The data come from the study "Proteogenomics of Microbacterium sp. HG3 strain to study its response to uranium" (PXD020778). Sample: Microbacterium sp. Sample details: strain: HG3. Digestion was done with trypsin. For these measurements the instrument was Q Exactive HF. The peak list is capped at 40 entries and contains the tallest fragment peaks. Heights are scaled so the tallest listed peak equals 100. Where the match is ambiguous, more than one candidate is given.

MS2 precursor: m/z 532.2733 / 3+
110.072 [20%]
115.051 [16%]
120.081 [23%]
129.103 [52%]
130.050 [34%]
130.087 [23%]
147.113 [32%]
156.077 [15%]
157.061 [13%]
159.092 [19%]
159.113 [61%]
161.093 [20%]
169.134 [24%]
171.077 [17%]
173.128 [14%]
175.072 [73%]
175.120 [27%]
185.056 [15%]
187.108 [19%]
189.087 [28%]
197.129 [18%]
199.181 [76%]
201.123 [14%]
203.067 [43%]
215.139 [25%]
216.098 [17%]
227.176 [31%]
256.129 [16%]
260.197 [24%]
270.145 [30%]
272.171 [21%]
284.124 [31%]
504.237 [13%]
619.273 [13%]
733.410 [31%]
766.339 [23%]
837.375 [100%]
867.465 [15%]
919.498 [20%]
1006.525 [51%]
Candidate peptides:
* DSVTSVSWTDKELK | 0.90
PTMs: none
Calculated mass: 1593.7886 Da
Precursor error: +5.9 ppm
Cleavages seen: 6 of 13
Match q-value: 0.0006
Observed mass: 1593.798 Da
Fragment annotation:
147.113	y1 +K
260.197	y2 +L
733.410	y6
919.498	y7 +W
1006.525	y8 +S
203.067	b2 +DS
129.103	y1-H2O
130.087	y1-NH3
185.056	b2-H2O
284.124	b3-H2O
175.072	a2
159.092	imm(W)